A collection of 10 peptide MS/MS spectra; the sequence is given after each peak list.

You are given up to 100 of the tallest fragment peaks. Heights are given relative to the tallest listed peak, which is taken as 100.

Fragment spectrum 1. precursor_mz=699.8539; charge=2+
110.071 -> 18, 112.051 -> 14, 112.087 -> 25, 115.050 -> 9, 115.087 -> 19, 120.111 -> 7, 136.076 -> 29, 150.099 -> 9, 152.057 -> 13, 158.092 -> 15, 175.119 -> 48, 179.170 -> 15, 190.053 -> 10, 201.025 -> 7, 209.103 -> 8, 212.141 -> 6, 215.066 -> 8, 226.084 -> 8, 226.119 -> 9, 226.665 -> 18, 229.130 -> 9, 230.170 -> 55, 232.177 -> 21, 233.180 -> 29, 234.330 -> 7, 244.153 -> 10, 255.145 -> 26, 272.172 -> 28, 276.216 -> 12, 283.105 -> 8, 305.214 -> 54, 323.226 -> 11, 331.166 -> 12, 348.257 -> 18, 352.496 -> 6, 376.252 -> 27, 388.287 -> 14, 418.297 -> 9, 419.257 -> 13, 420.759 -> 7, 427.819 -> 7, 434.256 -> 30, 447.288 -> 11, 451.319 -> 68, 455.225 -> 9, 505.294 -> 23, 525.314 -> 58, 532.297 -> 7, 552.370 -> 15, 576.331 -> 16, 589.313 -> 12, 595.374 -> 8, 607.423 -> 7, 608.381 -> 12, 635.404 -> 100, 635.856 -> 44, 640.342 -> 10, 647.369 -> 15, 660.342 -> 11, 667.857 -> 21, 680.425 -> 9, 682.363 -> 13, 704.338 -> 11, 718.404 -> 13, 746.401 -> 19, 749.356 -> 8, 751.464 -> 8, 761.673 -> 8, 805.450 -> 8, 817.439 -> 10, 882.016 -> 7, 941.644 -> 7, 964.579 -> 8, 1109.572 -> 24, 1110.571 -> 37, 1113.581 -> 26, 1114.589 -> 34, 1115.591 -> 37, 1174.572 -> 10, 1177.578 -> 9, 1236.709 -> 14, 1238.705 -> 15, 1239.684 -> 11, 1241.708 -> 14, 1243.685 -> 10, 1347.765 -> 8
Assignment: (+304.21)-AAM(+15.99)TDAM(+15.99)VPR, probability 90%
Matched intensity: 26%; Taxon: Homo sapiens; Residues whose order the peaks leave open: M3-T4, A6-V8
Explained peaks: 525.314 -> y5-CH4SO, 305.214 -> tag ion, 175.119 -> y1, 272.172 -> y2, 376.252 -> b1, 255.145 -> y2-NH3, 112.087 -> R-NH3 immonium, 667.857 -> precursor-CH4SO^2+, 746.401 -> b5-CH4SO, 348.257 -> a1, 158.092 -> y1-NH3, 589.313 -> y5, 704.338 -> y6, 447.288 -> b2, 817.439 -> b6-CH4SO, 640.342 -> y6-CH4SO

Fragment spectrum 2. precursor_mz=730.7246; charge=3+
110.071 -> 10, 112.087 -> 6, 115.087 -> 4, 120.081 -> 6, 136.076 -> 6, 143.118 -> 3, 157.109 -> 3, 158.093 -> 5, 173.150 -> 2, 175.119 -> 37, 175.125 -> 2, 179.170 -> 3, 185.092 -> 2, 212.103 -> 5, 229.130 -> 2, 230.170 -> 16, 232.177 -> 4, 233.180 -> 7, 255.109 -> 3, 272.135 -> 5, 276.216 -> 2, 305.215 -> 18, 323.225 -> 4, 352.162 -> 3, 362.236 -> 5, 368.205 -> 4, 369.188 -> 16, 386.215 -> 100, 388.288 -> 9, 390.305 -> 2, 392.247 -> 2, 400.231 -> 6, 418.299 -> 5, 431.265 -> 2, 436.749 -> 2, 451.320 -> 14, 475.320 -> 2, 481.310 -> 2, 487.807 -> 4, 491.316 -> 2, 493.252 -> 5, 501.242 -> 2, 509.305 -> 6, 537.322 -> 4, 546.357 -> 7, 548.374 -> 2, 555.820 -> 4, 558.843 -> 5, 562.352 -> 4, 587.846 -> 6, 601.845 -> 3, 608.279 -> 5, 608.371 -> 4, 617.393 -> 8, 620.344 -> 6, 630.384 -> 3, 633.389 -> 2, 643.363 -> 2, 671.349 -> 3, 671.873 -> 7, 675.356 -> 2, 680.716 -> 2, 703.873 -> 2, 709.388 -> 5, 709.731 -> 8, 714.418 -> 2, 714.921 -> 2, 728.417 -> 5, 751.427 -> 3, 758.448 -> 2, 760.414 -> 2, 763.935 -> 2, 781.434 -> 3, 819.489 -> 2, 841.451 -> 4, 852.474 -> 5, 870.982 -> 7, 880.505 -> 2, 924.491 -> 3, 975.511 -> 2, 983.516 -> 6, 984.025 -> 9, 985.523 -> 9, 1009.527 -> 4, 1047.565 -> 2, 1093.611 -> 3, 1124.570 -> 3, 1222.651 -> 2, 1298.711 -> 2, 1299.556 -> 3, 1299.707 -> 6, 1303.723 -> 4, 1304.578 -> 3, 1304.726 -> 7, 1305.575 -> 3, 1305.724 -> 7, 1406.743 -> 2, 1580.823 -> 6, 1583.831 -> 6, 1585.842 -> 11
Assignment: (+304.21)-SVRQNLAEM(+15.99)GLAVDPNR, probability 99%
Matched intensity: 41%; Taxon: Homo sapiens; Residues whose order the peaks leave open: R3-A7, A12-V13, P15-N16
Explained peaks: 386.215 -> y3, 175.119 -> y1, 305.215 -> tag ion, 369.188 -> y3-NH3, 112.087 -> R-NH3 immonium, 158.093 -> y1-NH3, 709.388 -> precursor-CH4SO^3+, 272.135 -> y2-NH3, 368.205 -> y3-H2O, 841.451 -> y8, 537.322 -> b7^2+, 630.384 -> b3-NH3, 157.109 -> y1-H2O, 601.845 -> b8^2+, 671.349 -> y6, 1124.570 -> y11-CH4SO, 924.491 -> y9-CH4SO, 1406.743 -> b10, 491.316 -> b2, 675.356 -> b9^2+, 760.414 -> b11^2+, 392.247 -> b1, 703.873 -> b10^2+, 501.242 -> y4, 436.749 -> b5-NH3^2+, 758.448 -> b4-NH3

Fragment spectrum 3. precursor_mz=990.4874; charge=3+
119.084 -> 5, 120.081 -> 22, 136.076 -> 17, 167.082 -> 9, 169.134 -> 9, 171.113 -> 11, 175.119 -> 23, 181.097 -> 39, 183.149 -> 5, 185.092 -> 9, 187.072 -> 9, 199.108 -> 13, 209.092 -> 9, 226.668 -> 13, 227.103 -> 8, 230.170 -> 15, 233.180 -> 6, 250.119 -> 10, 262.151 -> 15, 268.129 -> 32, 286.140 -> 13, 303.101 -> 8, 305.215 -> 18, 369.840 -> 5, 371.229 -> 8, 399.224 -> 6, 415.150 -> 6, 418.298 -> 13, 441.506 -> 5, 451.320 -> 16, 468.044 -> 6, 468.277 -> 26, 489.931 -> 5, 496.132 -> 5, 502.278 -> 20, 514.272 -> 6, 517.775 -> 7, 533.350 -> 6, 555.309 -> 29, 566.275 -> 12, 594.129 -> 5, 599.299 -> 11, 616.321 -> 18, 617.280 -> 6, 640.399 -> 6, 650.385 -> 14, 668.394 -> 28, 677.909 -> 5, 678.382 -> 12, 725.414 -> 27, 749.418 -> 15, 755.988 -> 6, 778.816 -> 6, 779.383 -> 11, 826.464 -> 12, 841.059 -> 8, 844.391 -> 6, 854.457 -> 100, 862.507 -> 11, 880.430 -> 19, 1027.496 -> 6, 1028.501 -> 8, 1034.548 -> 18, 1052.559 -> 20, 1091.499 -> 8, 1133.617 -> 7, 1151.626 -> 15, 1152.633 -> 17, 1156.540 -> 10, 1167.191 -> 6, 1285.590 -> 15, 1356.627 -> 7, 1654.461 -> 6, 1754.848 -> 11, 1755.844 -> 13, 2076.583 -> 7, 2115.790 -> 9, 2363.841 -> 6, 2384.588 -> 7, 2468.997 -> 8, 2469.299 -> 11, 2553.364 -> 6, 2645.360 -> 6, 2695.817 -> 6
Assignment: (+304.21)-YSIGEPTVPSTLAEEFTYNPFM(+15.99)R, probability 90%
Matched intensity: 58%; Taxon: Homo sapiens; Residues whose order the peaks leave open: P6-T7, P9-E15, F16-N19, P20-M22
Explained peaks: 854.457 -> b5, 268.129 -> PST-H2O internal, 555.309 -> b2, 668.394 -> b3, 725.414 -> b4, 468.277 -> b1, 175.119 -> y1, 120.081 -> F immonium, 1052.559 -> b7, 502.278 -> y4-CH4SO, 880.430 -> y7-CH4SO, 1034.548 -> b7-H2O, 616.321 -> y5-CH4SO, 305.215 -> tag ion, 136.076 -> Y immonium, 1152.633 -> b8 isotope, 1151.626 -> b8, 1285.590 -> y10-CH4SO, 650.385 -> b3-H2O, 286.140 -> PST internal, 1755.844 -> y15-CH4SO isotope, 566.275 -> y4, 826.464 -> a5, 1754.848 -> y15-CH4SO, 779.383 -> y6-CH4SO, 599.299 -> PSTLAE internal, 1156.540 -> y9-CH4SO, 1091.499 -> y8, 1356.627 -> y11-CH4SO, 1133.617 -> b8-H2O, 399.224 -> PSTL internal, 1027.496 -> y8-CH4SO, 640.399 -> a3

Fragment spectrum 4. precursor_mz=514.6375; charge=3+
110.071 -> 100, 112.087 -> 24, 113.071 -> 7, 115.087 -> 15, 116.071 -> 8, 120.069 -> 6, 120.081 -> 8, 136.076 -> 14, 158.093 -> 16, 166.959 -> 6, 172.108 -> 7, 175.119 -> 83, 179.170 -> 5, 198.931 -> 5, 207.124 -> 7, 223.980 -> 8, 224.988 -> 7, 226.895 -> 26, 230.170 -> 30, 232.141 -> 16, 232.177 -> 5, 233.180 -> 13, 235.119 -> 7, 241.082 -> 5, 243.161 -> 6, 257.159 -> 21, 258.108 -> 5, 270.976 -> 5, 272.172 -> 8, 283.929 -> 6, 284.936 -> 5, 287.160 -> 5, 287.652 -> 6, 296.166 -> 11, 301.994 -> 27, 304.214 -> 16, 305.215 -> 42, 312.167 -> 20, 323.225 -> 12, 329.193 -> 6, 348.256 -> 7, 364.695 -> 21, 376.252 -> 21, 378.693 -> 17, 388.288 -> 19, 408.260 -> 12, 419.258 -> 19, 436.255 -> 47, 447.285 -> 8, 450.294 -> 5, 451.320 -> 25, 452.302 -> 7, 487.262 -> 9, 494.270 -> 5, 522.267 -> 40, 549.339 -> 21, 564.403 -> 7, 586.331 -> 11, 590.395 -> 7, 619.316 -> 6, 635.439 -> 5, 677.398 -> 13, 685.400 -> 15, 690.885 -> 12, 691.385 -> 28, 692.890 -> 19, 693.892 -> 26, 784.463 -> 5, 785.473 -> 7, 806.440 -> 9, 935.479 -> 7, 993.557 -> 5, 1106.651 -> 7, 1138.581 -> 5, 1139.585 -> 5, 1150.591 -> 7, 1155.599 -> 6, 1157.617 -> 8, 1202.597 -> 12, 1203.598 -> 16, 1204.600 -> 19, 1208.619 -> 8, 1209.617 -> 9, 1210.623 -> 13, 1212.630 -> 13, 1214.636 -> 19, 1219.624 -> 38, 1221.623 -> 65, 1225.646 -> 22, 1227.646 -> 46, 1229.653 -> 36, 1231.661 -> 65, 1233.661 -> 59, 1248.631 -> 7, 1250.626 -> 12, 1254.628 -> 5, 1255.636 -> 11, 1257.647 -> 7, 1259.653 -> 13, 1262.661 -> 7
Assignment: (+304.21)-MLQEEK(+304.21)R, probability 90%
Matched intensity: 19%; Taxon: Homo sapiens; Residues whose order the peaks leave open: none
Explained peaks: 175.119 -> y1, 436.255 -> b1, 305.215 -> tag ion, 112.087 -> R-NH3 immonium, 549.339 -> b2, 304.214 -> y2^2+, 158.093 -> y1-NH3, 677.398 -> b3, 408.260 -> a1, 806.440 -> b4, 590.395 -> y2-NH3, 935.479 -> b5, 1106.651 -> y6, 993.557 -> y5

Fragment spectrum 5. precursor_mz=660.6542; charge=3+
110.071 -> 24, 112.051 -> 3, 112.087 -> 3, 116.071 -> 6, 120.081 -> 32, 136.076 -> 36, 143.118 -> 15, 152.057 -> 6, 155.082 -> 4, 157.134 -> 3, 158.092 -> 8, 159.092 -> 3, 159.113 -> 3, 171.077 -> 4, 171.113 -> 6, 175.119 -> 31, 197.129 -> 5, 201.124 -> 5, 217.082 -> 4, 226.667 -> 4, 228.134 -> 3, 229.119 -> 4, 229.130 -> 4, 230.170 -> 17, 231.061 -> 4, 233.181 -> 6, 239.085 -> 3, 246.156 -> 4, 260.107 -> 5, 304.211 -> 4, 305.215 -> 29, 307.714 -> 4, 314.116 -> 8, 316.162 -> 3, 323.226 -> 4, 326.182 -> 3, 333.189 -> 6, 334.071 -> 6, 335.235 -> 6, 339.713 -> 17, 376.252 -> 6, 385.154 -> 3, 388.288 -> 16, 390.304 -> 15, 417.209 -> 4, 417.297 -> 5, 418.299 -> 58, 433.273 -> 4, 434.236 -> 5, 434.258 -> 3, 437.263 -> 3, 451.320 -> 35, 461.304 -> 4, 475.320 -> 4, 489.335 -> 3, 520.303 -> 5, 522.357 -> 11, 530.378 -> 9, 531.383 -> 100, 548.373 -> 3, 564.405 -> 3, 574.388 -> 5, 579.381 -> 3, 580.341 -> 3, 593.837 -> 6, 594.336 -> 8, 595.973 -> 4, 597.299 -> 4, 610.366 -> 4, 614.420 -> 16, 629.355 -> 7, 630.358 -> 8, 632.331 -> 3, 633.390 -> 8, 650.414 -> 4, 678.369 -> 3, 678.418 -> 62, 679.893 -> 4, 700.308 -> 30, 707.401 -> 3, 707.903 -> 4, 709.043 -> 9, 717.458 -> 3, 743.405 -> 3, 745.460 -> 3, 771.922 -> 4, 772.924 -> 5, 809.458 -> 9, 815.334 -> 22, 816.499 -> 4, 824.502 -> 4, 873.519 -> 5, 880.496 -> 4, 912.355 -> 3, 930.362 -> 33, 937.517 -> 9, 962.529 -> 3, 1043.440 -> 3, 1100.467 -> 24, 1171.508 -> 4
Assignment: (+304.21)-LLM(+15.99)MAGIDDCYTSAR, probability 99%
Matched intensity: 59%; Taxon: Homo sapiens; Residues whose order the peaks leave open: none
Explained peaks: 531.383 -> b2, 678.418 -> b3, 418.299 -> b1, 136.076 -> Y immonium, 930.362 -> y8, 175.119 -> y1, 700.308 -> y6, 305.215 -> tag ion, 1100.467 -> y10, 815.334 -> y7, 614.420 -> b3-CH4SO, 143.118 -> GI-CO internal, 390.304 -> a1, 937.517 -> b6, 809.458 -> b4, 158.092 -> y1-NH3, 333.189 -> y3, 334.071 -> DDC internal, 171.113 -> GI internal, 873.519 -> b6-CH4SO, 201.124 -> ID-CO internal, 434.236 -> y4, 260.107 -> MAG internal, 229.130 -> y2-NH3, 597.299 -> y5, 1171.508 -> y11, 231.061 -> DD internal, 246.156 -> y2, 417.209 -> y4-NH3, 229.119 -> ID internal, 880.496 -> b5, 816.499 -> b5-CH4SO, 316.162 -> y3-NH3, 112.087 -> R-NH3 immonium, 1043.440 -> y9, 745.460 -> b4-CH4SO, 912.355 -> y8-H2O

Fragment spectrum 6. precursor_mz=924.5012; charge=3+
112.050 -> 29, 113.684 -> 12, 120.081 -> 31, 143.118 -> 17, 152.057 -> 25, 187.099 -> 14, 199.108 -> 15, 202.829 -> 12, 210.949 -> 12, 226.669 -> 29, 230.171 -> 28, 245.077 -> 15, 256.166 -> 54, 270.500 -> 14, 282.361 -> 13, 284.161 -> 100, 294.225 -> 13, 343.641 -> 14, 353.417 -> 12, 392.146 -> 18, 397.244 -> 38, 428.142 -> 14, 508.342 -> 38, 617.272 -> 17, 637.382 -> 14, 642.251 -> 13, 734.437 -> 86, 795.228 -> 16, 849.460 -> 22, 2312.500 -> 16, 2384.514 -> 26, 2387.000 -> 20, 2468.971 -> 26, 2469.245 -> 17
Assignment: (+42.01)-AGILFEDIFDVK(+304.21)DIDPEGK(+304.21), probability 90%
Matched intensity: 49%; Taxon: Homo sapiens; Residues whose order the peaks leave open: A1-I3, F5-I14, G18-K19
Explained peaks: 284.161 -> b3, 734.437 -> y4, 256.166 -> a3, 508.342 -> y2, 397.244 -> b4, 120.081 -> F immonium, 849.460 -> y5, 392.146 -> FED internal, 245.077 -> ED internal, 637.382 -> y3

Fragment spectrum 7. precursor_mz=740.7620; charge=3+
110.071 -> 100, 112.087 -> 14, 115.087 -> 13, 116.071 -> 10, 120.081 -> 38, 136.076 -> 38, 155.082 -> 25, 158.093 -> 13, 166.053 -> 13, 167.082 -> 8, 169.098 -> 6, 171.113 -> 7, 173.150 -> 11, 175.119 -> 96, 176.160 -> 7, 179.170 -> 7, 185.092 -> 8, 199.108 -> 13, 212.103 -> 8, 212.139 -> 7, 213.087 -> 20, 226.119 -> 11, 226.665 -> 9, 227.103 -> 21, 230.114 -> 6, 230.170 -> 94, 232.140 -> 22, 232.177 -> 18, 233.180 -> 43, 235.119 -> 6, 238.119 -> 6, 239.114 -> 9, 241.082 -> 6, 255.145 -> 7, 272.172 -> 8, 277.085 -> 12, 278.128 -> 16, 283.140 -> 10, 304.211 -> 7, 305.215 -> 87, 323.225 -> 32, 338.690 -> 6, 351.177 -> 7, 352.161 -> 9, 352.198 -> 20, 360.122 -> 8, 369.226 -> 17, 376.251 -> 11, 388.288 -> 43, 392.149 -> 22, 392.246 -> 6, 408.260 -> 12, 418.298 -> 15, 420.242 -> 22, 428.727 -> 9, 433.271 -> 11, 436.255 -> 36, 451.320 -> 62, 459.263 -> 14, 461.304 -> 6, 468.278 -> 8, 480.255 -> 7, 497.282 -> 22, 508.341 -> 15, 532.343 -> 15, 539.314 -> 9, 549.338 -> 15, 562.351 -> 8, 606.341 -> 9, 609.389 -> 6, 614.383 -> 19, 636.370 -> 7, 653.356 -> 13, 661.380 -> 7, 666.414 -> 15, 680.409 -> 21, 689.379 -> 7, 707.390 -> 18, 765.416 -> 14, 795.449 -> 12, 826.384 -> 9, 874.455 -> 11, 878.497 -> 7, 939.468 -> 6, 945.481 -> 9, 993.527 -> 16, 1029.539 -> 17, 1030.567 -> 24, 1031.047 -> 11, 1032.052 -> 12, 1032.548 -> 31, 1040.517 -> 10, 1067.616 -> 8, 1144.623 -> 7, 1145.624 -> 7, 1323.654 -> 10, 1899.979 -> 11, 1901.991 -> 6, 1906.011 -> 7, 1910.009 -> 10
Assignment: (+304.21)-MISEIDK(+304.21)EGTGK(+304.21), probability 90%
Matched intensity: 19%; Taxon: Homo sapiens; Residues whose order the peaks leave open: none
Explained peaks: 305.215 -> tag ion, 451.320 -> y1, 436.255 -> b1, 614.383 -> y6^2+, 993.527 -> b6, 666.414 -> y4, 549.338 -> b2, 508.341 -> y2, 765.416 -> b4, 408.260 -> a1, 795.449 -> y5, 878.497 -> b5, 636.370 -> b3, 609.389 -> y3

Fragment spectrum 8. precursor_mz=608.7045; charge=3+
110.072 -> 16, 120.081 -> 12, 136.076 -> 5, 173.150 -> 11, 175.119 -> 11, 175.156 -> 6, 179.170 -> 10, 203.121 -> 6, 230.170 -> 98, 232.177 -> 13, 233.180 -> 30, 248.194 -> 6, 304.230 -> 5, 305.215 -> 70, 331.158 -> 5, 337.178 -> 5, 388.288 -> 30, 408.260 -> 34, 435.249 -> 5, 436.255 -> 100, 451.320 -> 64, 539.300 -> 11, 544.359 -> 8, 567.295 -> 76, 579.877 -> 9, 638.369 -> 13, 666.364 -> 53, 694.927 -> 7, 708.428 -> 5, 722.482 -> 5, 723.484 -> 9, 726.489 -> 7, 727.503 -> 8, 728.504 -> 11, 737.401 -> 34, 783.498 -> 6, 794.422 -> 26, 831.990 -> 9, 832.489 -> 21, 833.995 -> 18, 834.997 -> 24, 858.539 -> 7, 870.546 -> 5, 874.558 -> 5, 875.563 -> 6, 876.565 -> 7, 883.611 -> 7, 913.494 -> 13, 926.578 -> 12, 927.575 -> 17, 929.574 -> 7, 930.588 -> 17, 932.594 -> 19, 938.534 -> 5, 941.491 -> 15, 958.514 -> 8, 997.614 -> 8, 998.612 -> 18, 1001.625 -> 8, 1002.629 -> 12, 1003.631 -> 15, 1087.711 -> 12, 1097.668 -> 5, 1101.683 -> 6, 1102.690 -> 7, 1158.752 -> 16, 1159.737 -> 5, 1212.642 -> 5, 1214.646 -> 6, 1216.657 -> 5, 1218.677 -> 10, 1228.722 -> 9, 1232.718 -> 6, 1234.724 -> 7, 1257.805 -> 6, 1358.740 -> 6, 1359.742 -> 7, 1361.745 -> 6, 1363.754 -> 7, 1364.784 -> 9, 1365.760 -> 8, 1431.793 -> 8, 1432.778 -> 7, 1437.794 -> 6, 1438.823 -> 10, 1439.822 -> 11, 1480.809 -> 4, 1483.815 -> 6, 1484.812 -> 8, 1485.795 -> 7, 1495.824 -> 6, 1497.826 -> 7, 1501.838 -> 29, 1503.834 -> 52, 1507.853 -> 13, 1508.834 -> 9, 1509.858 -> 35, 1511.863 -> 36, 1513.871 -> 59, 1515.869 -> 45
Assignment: (+304.21)-MMVAGFK(+304.21)K(+304.21), probability 99%
Matched intensity: 35%; Taxon: Homo sapiens; Residues whose order the peaks leave open: none
Explained peaks: 436.255 -> b1, 567.295 -> b2, 305.215 -> tag ion, 451.320 -> y1, 666.364 -> b3, 408.260 -> a1, 737.401 -> b4, 794.422 -> b5, 1158.752 -> y5, 941.491 -> b6, 638.369 -> a3, 913.494 -> a6, 1087.711 -> y4, 120.081 -> F immonium, 539.300 -> a2, 579.877 -> y5^2+, 544.359 -> y4^2+, 694.927 -> y7^2+

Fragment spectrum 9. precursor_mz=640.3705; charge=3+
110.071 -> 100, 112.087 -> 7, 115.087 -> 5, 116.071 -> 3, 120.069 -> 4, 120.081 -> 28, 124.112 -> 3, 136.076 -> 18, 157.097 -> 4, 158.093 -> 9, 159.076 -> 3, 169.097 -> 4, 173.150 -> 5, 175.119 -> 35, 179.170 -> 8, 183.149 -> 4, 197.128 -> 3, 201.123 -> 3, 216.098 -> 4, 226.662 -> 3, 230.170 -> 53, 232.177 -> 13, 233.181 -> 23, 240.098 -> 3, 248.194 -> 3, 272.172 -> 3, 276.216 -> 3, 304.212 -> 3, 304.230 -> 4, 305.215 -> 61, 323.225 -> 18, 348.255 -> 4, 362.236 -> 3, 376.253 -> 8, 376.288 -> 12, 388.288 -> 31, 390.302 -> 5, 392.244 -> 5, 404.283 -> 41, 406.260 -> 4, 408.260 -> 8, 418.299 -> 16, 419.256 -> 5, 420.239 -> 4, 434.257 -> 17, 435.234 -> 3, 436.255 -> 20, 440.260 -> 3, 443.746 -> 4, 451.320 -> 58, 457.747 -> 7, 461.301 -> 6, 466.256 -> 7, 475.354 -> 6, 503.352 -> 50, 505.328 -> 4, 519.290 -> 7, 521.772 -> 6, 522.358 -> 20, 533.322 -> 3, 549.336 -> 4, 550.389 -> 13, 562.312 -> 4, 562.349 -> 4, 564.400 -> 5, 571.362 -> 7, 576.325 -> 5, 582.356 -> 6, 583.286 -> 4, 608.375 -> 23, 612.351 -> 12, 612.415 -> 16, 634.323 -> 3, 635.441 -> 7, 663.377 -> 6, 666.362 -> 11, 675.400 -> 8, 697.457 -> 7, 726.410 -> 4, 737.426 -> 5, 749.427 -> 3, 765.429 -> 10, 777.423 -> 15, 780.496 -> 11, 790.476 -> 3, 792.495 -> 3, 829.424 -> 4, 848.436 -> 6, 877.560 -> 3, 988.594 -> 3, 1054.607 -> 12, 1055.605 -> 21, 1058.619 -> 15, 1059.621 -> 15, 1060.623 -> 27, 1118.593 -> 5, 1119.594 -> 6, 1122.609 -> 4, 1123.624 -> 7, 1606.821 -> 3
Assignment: (+304.21)-LMNNHQLELAK(+304.21), probability 99%
Matched intensity: 28%; Taxon: Homo sapiens; Residues whose order the peaks leave open: L7-E8
Explained peaks: 110.071 -> H immonium, 305.215 -> tag ion, 451.320 -> y1, 522.358 -> y2, 418.299 -> b1, 777.423 -> b4, 457.747 -> b5^2+, 635.441 -> y3, 663.377 -> b3, 521.772 -> b6^2+, 390.302 -> a1, 505.328 -> y2-NH3, 549.336 -> b2, 634.323 -> b8-NH3^2+, 988.594 -> y6-NH3, 749.427 -> a4, 877.560 -> y5

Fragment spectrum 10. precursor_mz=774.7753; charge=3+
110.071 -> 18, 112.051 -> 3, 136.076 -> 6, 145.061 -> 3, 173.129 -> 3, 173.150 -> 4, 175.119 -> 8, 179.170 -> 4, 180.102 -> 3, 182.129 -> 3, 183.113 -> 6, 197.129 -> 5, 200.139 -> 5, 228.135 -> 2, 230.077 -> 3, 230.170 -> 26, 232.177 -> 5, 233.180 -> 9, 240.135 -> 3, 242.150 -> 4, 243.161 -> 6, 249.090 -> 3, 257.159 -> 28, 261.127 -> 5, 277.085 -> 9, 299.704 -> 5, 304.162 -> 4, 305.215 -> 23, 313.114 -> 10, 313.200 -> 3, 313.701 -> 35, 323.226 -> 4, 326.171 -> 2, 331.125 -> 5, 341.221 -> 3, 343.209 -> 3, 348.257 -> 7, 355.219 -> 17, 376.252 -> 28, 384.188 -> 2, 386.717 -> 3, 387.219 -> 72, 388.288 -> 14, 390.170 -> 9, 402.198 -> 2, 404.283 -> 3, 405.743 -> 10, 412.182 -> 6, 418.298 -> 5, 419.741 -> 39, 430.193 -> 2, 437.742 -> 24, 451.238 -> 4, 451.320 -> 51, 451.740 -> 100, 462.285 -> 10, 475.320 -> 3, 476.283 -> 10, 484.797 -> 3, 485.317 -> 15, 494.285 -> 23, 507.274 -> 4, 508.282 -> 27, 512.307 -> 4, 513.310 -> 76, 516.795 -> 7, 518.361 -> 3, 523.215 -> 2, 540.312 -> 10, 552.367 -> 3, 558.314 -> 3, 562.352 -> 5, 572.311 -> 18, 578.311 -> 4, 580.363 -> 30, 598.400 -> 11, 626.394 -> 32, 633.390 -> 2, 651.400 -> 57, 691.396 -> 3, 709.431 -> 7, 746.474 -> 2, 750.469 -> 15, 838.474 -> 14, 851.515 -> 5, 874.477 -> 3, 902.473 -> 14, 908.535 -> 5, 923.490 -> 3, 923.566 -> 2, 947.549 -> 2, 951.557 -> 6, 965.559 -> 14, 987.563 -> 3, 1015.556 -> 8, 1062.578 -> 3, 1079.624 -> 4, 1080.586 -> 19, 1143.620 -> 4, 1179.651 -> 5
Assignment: (+304.21)-SDALNSAIDK(+304.21)M(+15.99)TK(+304.21), probability 90%
Matched intensity: 8%; Taxon: Homo sapiens; Residues whose order the peaks leave open: S1-D2, N5-M11
Explained peaks: 451.320 -> y1, 305.215 -> tag ion, 908.535 -> y11^2+, 578.311 -> b3, 507.274 -> b2, 552.367 -> y2, 691.396 -> b4

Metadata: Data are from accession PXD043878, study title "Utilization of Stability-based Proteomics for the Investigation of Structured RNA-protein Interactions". The sample was taken from Homo sapiens. Sample details: strain: LNCaP; material: nuclear lysate. Enzymatic digestion was performed using trypsin. Instrument = Orbitrap Exploris 480; fragmentation = HCD.